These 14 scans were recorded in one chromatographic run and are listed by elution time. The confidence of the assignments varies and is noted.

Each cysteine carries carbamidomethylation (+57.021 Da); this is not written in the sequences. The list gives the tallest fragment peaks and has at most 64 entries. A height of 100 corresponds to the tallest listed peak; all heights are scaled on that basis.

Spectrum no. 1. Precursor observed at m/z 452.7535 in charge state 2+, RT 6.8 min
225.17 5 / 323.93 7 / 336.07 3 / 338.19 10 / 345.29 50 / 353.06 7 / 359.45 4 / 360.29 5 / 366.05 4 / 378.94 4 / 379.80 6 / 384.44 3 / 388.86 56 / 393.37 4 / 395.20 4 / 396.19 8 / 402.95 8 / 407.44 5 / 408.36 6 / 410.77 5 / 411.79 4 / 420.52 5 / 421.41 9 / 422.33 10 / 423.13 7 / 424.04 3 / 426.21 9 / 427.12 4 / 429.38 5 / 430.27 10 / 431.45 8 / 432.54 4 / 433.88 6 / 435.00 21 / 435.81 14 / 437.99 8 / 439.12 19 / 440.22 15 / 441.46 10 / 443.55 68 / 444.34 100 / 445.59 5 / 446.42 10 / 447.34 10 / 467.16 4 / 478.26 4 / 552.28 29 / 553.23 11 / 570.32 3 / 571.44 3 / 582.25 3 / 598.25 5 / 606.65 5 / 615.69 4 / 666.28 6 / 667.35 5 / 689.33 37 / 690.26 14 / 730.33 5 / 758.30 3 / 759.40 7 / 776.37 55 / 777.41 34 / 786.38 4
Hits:
1) KSHITYR - 99%
Elemental formula: C40H65N13O11 | Theoretical neutral mass: 903.4926 Da | Error: -0.2 ppm | Matched intensity: 49% | Residues the ladder does not order: none
Peak assignments: y2 at 338.19, y5++ at 345.29, y6++ at 388.86, y3 at 439.12, prec-H2O++ at 443.55, y4 at 552.28, y4 iso1 at 553.23, y5 at 689.33, y5 iso1 at 690.26, b6 at 730.33, y6-H2O at 758.30, y6-NH3 at 759.40, y6 at 776.37, y6 iso1 at 777.41

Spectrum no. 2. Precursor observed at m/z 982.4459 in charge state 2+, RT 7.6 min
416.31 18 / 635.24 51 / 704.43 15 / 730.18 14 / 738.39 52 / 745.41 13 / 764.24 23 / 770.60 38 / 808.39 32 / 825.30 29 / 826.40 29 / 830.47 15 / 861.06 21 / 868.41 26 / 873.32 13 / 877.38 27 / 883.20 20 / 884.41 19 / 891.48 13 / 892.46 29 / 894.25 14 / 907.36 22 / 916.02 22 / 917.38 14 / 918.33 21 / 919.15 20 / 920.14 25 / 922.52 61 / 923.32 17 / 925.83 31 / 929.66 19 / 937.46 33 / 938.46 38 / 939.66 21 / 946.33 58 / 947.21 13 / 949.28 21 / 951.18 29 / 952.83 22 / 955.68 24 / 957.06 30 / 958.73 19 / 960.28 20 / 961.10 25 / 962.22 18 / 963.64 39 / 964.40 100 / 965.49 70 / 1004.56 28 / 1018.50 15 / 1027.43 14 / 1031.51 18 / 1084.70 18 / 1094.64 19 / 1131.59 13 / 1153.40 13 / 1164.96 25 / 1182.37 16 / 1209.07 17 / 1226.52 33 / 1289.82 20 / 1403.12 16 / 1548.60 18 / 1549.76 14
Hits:
1) AQHNDSEQTQSPPQPGSR - 90%
Elemental formula: C78H122N28O32 | Theoretical neutral mass: 1962.8780 Da | Error: -0.4 ppm | Matched intensity: 20% | Residues the ladder does not order: A1-Q2, H3-E7, Q8-Q10, P12-Q14, P15-R18
Peak assignments: y4 at 416.31, b6-H2O at 635.24, y7 at 738.39, b7-H2O at 764.24, y8-NH3 at 808.39, y8 at 825.30, y16++ at 883.20, b8-H2O at 892.46, y11 at 1182.37, b11 at 1226.52, b14 at 1548.60, b14 iso1 at 1549.76

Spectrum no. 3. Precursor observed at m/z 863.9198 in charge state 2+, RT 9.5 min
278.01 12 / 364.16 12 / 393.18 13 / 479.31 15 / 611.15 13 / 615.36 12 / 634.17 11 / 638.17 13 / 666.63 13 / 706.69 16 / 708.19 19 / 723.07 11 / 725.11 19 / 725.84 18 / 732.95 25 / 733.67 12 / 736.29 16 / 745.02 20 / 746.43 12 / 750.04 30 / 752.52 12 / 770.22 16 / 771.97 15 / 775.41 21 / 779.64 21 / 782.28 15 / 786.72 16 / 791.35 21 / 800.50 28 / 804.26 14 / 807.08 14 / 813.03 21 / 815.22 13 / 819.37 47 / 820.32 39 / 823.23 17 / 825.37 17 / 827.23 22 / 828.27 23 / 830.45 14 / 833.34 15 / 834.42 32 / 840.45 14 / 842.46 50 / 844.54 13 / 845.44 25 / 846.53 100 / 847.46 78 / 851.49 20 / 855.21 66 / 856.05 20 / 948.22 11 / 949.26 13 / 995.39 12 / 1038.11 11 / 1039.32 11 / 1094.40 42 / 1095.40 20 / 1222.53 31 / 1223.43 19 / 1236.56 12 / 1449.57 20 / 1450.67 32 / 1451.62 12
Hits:
1) YVNKKEQESEVDMK - 99%
Elemental formula: C73H119N19O27S | Theoretical neutral mass: 1725.8244 Da | Error: +0.4 ppm | Matched intensity: 20% | Residues the ladder does not order: Y1-V2, N3-K4, E6-E8, S9-V11, M13-K14
Peak assignments: y2 at 278.01, y3 at 393.18, b5-H2O at 615.36, y6 at 708.19, y12++ at 732.95, prec-H2O++ at 855.21, y9 at 1094.40, y9 iso1 at 1095.40, y10 at 1222.53, y10 iso1 at 1223.43, b12 at 1449.57

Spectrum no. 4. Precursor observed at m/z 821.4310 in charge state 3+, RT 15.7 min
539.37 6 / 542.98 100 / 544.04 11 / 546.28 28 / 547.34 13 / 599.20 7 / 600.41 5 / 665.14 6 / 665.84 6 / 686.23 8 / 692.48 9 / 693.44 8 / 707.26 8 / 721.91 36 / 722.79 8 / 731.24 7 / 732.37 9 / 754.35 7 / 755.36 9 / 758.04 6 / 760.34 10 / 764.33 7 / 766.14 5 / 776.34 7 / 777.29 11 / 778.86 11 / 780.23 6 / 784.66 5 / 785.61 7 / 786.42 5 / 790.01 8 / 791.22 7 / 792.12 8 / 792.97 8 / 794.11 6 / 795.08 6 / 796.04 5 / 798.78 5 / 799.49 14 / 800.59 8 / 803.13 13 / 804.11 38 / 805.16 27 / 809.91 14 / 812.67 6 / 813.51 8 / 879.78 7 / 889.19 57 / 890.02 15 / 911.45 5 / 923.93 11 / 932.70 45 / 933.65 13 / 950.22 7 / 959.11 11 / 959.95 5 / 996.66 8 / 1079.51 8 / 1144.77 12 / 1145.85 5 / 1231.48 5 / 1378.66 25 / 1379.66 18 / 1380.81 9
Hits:
1) SPDGNKSPAPKPSDLRPGDVSGKR - 90%
Elemental formula: C103H172N34O36 | Theoretical neutral mass: 2461.2673 Da | Error: +1.6 ppm | Matched intensity: 49% | Residues the ladder does not order: S1-P2, G4-N5, P8-K11, P12-D14, L15-D19, V20-K23
Peak assignments: y10++ at 542.98, y5 at 546.28, y5 iso1 at 547.34, b6 at 599.20, b7 at 686.23, y13++ at 692.48, y21+++ at 721.91, a8 at 755.36, y22+++ at 760.34, y17++ at 889.19, y18++ at 932.70, b19++ at 959.11, y19++ at 996.66, b11 at 1079.51, b23++ at 1144.77, b14 at 1378.66, b14 iso1 at 1379.66

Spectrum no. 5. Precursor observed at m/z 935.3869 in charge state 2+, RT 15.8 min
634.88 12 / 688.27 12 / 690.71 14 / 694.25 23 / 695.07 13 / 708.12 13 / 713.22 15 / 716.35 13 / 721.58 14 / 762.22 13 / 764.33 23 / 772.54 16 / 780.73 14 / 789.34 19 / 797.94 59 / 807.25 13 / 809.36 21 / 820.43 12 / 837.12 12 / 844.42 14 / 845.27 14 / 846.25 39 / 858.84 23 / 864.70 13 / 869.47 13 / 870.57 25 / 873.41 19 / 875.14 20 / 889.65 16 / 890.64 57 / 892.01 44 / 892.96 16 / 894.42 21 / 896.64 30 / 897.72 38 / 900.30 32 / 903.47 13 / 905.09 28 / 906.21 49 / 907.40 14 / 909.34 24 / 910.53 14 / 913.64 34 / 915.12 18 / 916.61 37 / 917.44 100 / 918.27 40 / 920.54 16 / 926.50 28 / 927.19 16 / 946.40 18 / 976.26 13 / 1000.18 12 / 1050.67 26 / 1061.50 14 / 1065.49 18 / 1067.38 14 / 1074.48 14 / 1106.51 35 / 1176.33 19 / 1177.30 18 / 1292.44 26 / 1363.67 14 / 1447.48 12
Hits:
1) CDSSKWCHDNGVNYK - 99%
Elemental formula: C77H112N24O27S2 | Theoretical neutral mass: 1868.7570 Da | Error: +1.2 ppm | Matched intensity: 24% | Residues the ladder does not order: C1-D2, S3-K5, N10-K15
Peak assignments: y6 at 694.25, y6 iso1 at 695.07, b6 at 764.33, y13++ at 797.94, y7 at 809.36, b7-H2O at 906.21, b7-H2O iso1 at 907.40, prec-H2O++ at 926.50, y8 at 946.40, b8 at 1061.50, y9 at 1106.51, b9 at 1176.33, y10 at 1292.44

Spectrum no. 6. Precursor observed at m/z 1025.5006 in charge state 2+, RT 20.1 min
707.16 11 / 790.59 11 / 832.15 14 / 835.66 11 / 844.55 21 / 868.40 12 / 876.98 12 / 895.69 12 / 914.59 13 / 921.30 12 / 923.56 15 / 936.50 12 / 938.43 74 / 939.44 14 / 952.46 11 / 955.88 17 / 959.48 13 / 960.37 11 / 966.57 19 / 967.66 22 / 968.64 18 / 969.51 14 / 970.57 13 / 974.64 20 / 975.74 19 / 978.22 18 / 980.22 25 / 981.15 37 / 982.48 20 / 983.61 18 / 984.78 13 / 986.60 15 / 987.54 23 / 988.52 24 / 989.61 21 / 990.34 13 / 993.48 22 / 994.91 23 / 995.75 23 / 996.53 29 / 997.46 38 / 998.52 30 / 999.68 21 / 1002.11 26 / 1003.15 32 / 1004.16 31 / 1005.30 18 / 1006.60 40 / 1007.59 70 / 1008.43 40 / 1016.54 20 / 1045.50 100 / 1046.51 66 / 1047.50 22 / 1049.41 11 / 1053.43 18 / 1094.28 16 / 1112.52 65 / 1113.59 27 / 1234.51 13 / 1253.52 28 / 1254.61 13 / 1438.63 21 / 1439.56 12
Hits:
1) LQEQLGKAEDGSSSKEGTSV - 99%
Elemental formula: C83H140N24O36 | Theoretical neutral mass: 2048.9862 Da | Error: +0.2 ppm | Matched intensity: 24% | Residues the ladder does not order: L1-L5, G6-K7, G11-V20
Peak assignments: b8 at 868.40, y10 at 938.43, y10 iso1 at 939.44, b9 at 997.46, b9 iso1 at 998.52, prec-H2O++ at 1016.54, y11 at 1053.43, b10 at 1112.52, b10 iso1 at 1113.59, y13 at 1253.52, y13 iso1 at 1254.61, y15 at 1438.63, y15 iso1 at 1439.56

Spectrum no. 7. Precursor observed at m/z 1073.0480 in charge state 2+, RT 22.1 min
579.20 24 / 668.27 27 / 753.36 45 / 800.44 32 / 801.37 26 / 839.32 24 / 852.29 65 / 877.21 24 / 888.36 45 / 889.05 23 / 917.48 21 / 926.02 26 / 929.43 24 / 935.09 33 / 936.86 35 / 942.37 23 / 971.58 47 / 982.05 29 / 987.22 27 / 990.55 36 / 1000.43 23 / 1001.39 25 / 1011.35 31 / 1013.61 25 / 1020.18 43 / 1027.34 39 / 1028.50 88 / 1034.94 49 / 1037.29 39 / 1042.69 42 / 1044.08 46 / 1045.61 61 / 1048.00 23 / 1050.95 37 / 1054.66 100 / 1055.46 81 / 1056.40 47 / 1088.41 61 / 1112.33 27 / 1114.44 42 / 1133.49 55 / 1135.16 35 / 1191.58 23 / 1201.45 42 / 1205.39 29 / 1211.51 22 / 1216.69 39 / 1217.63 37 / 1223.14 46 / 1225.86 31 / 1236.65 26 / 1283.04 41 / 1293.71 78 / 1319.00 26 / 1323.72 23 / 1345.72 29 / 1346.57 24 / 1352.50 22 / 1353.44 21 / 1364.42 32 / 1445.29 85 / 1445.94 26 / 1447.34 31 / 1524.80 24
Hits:
1) MQASYRDHVKEVQQLQGK - 90%
Elemental formula: C91H149N29O29S | Theoretical neutral mass: 2144.0797 Da | Error: +0.8 ppm | Matched intensity: 17% | Residues the ladder does not order: M1-D7, V12-K18
Peak assignments: y10++ at 579.20, y7 at 800.44, b7 at 852.29, y8 at 929.43, b9 at 1088.41, b10 at 1216.69, b10 iso1 at 1217.63, y11 at 1293.71, b11 at 1345.72, b11 iso1 at 1346.57

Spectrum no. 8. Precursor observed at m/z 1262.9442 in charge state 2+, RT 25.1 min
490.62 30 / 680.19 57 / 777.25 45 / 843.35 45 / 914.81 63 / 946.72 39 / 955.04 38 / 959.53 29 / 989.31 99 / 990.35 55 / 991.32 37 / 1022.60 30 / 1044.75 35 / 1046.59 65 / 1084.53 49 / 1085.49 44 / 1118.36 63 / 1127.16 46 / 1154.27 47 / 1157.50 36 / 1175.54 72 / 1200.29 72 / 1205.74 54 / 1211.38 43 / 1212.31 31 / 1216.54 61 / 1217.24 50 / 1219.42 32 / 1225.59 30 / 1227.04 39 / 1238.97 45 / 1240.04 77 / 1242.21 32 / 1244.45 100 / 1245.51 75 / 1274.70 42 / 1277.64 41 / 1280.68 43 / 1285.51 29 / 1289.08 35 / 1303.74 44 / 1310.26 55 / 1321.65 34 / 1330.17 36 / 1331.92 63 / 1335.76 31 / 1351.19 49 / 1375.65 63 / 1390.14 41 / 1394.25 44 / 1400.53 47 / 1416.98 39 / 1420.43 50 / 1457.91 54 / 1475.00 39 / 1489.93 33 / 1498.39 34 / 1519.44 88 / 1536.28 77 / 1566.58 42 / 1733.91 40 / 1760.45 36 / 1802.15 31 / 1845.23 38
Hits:
1) CDTEDDCGDHSDEPPDCPEFK - 90%
Elemental formula: C99H141N27O45S3 | Theoretical neutral mass: 2523.8737 Da | Error: +0.1 ppm | Matched intensity: 11% | Residues the ladder does not order: C1-D12, P14-D16, C17-K21
Peak assignments: y5 at 680.19, y8 at 989.31, y8 iso1 at 990.35, y9 at 1118.36, b13 at 1536.28

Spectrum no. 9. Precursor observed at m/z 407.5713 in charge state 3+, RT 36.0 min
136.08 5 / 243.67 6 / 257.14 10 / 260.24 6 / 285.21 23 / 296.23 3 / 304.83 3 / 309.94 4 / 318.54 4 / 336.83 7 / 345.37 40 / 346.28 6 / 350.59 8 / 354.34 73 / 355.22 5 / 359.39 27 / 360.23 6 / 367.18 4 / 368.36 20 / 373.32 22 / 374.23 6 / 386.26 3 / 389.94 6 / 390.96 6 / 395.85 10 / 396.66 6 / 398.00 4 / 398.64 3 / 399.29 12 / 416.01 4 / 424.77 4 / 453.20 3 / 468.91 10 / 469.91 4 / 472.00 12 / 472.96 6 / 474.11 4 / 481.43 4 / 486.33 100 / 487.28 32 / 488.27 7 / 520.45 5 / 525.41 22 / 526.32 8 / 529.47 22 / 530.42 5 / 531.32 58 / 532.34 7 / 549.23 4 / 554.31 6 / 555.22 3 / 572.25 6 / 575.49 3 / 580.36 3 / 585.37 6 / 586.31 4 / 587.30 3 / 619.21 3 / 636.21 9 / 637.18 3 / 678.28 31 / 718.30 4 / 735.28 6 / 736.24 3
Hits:
1) RDTNVLVYIK - 55%
Peak assignments: Imm-Y at 136.08, y2 at 260.24, a3 at 345.37, b3 at 373.32, b3 iso1 at 374.23

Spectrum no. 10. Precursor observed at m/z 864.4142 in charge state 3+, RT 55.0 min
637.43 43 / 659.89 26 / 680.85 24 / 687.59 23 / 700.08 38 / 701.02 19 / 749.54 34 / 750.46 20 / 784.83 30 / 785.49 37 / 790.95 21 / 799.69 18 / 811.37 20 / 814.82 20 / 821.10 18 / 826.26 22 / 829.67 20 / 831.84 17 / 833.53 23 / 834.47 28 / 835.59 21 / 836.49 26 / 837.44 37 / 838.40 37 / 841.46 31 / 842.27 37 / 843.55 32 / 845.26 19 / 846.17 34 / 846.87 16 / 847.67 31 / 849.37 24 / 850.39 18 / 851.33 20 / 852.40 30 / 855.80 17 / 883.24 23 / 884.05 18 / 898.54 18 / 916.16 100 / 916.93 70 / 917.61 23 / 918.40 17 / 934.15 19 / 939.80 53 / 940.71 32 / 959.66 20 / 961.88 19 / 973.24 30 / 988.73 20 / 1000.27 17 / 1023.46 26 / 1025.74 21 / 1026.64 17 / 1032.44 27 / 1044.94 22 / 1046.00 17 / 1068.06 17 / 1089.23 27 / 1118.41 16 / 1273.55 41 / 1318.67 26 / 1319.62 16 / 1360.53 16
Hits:
1) KKCEWLCLLSPSGPVCTCPNGK - 90%
Elemental formula: C110H179N31O33S4 | Theoretical neutral mass: 2590.2164 Da | Error: +1.7 ppm | Matched intensity: 16% | Residues the ladder does not order: K1-E4, W5-L9, P11-G13, P14-C18, P19-K22
Peak assignments: y12++ at 637.43, b10++ at 659.89, y13++ at 680.85, y18++ at 1023.46, y9 at 1032.44, b18++ at 1089.23, y12 at 1273.55, b10 at 1318.67, b10 iso1 at 1319.62, y13 at 1360.53

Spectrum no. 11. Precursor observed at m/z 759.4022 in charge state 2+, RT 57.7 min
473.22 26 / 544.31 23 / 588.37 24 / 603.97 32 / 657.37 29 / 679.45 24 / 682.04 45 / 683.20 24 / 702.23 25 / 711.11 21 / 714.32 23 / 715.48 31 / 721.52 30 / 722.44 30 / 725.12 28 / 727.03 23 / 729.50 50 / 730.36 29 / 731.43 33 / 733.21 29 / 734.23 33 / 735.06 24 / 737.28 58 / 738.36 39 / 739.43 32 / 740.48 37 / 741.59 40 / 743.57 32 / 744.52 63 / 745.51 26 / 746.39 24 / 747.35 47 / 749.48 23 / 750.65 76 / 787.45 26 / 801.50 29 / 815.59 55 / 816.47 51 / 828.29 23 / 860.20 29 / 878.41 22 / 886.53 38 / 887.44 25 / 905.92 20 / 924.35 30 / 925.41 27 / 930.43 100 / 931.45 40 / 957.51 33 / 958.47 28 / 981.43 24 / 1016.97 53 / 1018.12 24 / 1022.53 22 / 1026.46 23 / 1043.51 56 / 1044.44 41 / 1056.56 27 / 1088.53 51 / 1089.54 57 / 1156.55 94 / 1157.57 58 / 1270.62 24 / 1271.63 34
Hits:
1) [Gln->pyro-Glu]-QLREYQELLNTK - 90%
Elemental formula: C67H108N18O22 | Theoretical neutral mass: 1516.7886 Da | Error: +0.8 ppm | Matched intensity: 25% | Residues the ladder does not order: Q1-Q6, T11-K12
Peak assignments: y5 at 588.37, prec-H2O++ at 750.65, b6 at 801.50, b7 at 930.43, b7 iso1 at 931.45, b8-NH3 at 1026.46, b8 at 1043.51, b8 iso1 at 1044.44, b9 at 1156.55, b9 iso1 at 1157.57, b10 at 1270.62

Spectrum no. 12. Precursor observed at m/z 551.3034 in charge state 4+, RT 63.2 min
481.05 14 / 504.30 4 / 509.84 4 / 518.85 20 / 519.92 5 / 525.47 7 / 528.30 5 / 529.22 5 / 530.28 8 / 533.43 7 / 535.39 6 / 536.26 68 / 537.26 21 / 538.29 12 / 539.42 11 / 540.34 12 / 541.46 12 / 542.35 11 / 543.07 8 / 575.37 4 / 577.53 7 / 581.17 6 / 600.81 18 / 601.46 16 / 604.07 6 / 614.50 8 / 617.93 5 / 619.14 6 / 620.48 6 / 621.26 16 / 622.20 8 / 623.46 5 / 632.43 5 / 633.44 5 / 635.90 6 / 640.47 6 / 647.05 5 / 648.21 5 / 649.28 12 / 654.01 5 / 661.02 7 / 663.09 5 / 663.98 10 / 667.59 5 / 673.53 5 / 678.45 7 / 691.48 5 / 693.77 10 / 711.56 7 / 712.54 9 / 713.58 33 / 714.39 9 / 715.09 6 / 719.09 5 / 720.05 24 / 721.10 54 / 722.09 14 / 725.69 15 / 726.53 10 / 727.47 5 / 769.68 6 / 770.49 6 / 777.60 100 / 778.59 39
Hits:
1) IMTHLGPHLNIVNLLGACTK - 90%
Elemental formula: C97H164N28O26S2 | Theoretical neutral mass: 2201.1813 Da | Error: +1.4 ppm | Matched intensity: 33% | Residues the ladder does not order: I1-V12, G16-K20
Peak assignments: y5 at 536.26, y5 iso1 at 537.26, y6 at 649.28, b12++ at 663.98, b13++ at 721.10, b14++ at 777.60

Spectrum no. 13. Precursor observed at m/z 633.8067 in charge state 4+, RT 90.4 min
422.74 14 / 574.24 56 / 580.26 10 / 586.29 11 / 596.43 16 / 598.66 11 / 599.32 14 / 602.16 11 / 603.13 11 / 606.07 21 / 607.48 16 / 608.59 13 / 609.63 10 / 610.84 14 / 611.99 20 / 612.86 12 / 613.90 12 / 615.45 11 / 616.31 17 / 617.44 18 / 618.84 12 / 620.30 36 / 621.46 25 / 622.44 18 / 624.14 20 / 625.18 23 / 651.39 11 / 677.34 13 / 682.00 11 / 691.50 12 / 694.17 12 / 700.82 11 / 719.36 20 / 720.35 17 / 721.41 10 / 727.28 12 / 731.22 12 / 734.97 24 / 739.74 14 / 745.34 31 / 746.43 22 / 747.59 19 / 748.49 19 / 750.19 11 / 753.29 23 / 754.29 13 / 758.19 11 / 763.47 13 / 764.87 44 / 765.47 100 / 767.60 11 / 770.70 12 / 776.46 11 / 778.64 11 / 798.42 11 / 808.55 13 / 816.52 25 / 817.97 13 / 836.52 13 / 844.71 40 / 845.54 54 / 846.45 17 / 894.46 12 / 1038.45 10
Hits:
1) ILQSSSEVGYDAMLGDFVNMVEK - 90%
Elemental formula: C110H174N26O38S2 | Theoretical neutral mass: 2531.1924 Da | Error: +2.1 ppm | Matched intensity: 22% | Residues the ladder does not order: I1-S6, A12-M13, D16-F17, N19-K23
Peak assignments: b6-NH3 at 599.32, b6 at 616.31, y5 at 620.30, y12++ at 677.34, b13++ at 691.50, y6 at 719.36, y13++ at 734.97, b7 at 745.34, b15++ at 776.46, y14++ at 816.52, y15++ at 844.71, y16++ at 894.46, y9 at 1038.45

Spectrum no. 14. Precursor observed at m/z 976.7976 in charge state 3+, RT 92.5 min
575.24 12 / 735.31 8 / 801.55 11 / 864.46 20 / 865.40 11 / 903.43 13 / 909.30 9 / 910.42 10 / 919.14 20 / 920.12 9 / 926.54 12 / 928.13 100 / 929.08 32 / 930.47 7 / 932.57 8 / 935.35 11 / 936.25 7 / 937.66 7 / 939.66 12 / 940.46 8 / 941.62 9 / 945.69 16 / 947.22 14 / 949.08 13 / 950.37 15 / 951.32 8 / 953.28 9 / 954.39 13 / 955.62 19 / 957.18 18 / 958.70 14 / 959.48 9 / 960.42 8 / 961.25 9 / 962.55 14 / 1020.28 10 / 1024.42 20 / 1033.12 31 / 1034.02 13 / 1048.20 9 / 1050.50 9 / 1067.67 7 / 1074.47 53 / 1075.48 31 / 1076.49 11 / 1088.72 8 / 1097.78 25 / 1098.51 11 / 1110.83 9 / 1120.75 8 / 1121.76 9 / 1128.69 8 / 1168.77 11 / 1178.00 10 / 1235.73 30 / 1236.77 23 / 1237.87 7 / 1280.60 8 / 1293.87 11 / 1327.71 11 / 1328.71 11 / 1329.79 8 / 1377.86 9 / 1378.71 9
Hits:
1) VMDFLEEPIPGVGTYDDFNTIDWVR - 90%
Elemental formula: C134H194N30O42S | Theoretical neutral mass: 2927.3688 Da | Error: +0.8 ppm | Matched intensity: 41% | Residues the ladder does not order: V1-E6, P10-V12, G13-Y15, N19-I21, D22-V24
Peak assignments: y4 at 575.24, b6 at 735.31, y13++ at 801.55, b7 at 864.46, b7 iso1 at 865.40, y7 at 903.43, y16++ at 928.13, b8 at 961.25, y18++ at 1033.12, y8 at 1050.50, b9 at 1074.47, b9 iso1 at 1075.48, y19-H2O++ at 1088.72, y19++ at 1097.78, y10 at 1280.60, b12 at 1327.71, b12 iso1 at 1328.71, b24++ at 1377.86

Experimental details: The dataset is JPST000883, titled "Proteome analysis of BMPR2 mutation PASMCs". The sample derives from Mus musculus. Experimental condition: material: pulmonary artery smooth muscle cells; treatment: hypoxia. The digestion used trypsin. Data acquired on Orbitrap Fusion ETD. Low-resolution MS/MS; allow 0.5 m/z on fragment masses.